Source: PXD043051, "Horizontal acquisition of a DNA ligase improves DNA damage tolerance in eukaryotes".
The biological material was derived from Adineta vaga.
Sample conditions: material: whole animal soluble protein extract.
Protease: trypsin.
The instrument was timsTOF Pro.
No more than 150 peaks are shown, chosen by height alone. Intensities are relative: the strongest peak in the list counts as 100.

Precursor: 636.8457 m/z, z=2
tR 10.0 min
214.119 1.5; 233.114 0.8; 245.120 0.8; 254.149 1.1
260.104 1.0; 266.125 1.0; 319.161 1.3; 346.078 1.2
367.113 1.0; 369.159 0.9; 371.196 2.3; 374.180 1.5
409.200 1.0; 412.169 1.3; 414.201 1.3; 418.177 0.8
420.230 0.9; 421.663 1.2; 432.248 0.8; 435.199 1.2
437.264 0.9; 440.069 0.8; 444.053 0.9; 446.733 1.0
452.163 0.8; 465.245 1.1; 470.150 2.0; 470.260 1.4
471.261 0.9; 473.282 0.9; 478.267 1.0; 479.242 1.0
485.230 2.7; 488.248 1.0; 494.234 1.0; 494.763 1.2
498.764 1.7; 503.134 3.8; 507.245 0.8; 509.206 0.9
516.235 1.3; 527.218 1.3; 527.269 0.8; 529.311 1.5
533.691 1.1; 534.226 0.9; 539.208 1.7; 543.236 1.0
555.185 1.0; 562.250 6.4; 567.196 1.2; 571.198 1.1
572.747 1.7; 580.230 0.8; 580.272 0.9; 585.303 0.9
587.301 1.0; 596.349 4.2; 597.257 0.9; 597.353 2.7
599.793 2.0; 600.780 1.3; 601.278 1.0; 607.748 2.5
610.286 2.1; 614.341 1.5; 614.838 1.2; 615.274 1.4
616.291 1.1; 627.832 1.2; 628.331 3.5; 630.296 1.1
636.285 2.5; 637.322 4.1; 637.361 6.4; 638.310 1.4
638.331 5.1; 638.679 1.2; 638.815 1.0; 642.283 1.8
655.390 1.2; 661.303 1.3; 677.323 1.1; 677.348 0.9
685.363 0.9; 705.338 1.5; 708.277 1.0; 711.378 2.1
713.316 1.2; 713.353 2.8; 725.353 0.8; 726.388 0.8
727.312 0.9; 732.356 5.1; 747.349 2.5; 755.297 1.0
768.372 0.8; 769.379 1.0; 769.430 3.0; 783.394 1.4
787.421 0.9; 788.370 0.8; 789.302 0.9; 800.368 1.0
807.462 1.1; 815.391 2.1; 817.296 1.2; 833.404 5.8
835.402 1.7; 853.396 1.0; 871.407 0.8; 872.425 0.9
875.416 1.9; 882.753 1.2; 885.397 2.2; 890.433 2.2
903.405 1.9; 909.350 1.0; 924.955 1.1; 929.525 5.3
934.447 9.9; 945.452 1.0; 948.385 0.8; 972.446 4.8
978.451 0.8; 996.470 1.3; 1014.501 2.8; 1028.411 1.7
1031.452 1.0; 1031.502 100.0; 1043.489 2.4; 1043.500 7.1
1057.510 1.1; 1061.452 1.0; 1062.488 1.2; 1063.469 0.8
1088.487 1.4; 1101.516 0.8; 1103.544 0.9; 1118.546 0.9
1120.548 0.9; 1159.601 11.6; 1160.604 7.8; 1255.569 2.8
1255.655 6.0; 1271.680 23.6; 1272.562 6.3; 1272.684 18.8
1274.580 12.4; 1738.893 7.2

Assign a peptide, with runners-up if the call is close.
LKPTTAVNEGDK
How sure: 0.99

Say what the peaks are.
* 214.12 = internal VN
* 319.16 = y3
* 371.20 = internal PTTA
* 414.20 = internal AVNE
* 470.26 = internal PTTAV
* 471.26 = internal PTTAV isotope
* 507.25 = y10-H2O++
* 562.25 = y5
* 627.83 = parent-H2O++
* 628.33 = parent-NH3++
* 732.36 = y7
* 815.39 = y8-H2O
* 833.40 = y8
* 934.45 = y9
* 1031.50 = y10
* 1159.60 = y11
* 1160.60 = y11 isotope
* 1272.68 = parent

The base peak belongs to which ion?
Identity of m/z 1031.502: y10 - the last 10 residues (PTTAVNEGDK), charge 1+.

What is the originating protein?
Ig-like domain-containing protein (EDS130_LOCUS40038, A0A815Q749, Adineta ricciae), residues 1150 to 1161; number of other genes with the same peptide: 10.

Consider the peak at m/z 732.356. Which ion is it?
The signal at m/z 732.356 corresponds to y7, namely the last 7 residues (AVNEGDK), charge 1+.